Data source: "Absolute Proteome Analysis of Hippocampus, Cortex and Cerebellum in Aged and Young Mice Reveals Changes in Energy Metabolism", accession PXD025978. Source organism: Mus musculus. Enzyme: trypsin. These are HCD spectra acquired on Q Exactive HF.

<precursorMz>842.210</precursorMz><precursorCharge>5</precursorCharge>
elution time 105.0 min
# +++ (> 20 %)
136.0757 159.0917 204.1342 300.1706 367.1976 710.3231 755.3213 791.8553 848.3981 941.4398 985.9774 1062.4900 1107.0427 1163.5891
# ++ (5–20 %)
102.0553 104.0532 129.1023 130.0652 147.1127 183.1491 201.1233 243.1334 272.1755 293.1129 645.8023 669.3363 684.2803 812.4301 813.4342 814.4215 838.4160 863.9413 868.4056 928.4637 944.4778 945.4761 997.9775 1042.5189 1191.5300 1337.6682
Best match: LREANQQQQFNRNVEDIELWLYEVEGHLASDDYGK
Conf.: secure
PTMs: none
Formula: C184H276N52O62
Matched intensity: 84%
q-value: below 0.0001
Protein match: Spectrin alpha chain, non-erythrocytic 1 (Sptan1, P16546)
Species: Mus musculus
Precursor neutral mass: 4206.014 Da
Matched peaks: E immonium 102.0553; y1-H2O 129.1023; Y immonium 136.0757; y1 147.1127; W immonium 159.0917; y2 204.1342; IE internal 243.1334; LW-CO internal 272.1755; YE internal 293.1129; LW internal 300.1706; y3 367.1976; y12^2 645.8023; y6 684.2803; y13^2 710.3231; y7 755.3213; y14^2 791.8553; y15^2 848.3981; b14^2 863.9413; y8 868.4056; b15^2 928.4637; y16^2 941.4398; b16^2 985.9774; y17^2 997.9775; b17^2 1042.5189; y10 1062.4900; b18^2 1107.0427; b19^2 1163.5891; y11 1191.5300